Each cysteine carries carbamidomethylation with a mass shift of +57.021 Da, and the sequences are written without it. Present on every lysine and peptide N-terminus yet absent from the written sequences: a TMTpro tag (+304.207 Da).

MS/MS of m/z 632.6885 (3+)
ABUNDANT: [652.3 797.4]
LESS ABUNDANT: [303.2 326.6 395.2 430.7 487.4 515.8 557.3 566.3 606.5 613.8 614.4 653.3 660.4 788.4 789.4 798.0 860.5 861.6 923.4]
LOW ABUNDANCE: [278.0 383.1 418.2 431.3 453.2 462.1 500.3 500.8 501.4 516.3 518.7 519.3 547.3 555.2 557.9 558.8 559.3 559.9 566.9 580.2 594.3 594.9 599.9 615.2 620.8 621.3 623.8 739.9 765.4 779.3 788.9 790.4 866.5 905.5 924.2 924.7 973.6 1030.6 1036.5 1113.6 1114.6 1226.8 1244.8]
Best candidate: ELLEALGTLPHDQR 99%
Mods: only the fixed ones
Chemical formula: C77[13C]7H139N21[15N]2O26
Monoisotopic mass: 1895.0437 Da
Intensity explained: 73%
Bonds covered: 11 of 13
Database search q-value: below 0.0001
Source protein: RNA polymerase sigma-70 factor (KY5_4051, A0A291QBI9)
Species: Streptomyces formicae
Precursor neutral mass: 1895.044 Da
Order taken from the database: E1-L2, Q13-R14
Labelled peaks: 303.2 (y2 +QR), 418.2 (y3 +D), 555.2 (y4 +H), 652.3 (y5 +P), 326.6 (y5(2+)), 765.4 (y6 +L), 383.1 (y6(2+)), 866.5 (y7 +T), 923.4 (y8 +G), 1036.5 (y9 +L), 518.7 (y9(2+)), 547.3 (b2 +EL), 660.4 (b3 +L), 789.4 (b4 +E), 395.2 (b4(2+)), 860.5 (b5 +A), 430.7 (b5(2+)), 973.6 (b6 +L), 487.4 (b6(2+)), 1030.6 (b7 +G), 515.8 (b7(2+)), 566.3 (b8(2+) +T), 1244.8 (b9 +L), 739.9 (b11(2+) +PH), 797.4 (b12(2+) +D), 905.5 (y8-H2O), 1113.6 (b8-H2O), 557.3 (b8-H2O(2+)), 1226.8 (b9-H2O), 613.8 (b9-H2O(2+)), 788.4 (b12-H2O(2+)), 653.3 (y5 iso1), 790.4 (b4 iso1), 924.2 (y8 iso1), 1114.6 (b8-H2O iso1)

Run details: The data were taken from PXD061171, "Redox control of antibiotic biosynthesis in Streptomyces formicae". The sample was taken from Streptomyces formicae. Sample details: material: whole-cell biomass; medium: SFM agar; time: 5 days growth. Proteins were proteolysed with trypsin. Instrument and fragmentation method: Orbitrap Eclipse, CID. Fragments were measured at unit resolution, so match them within 0.5 m/z.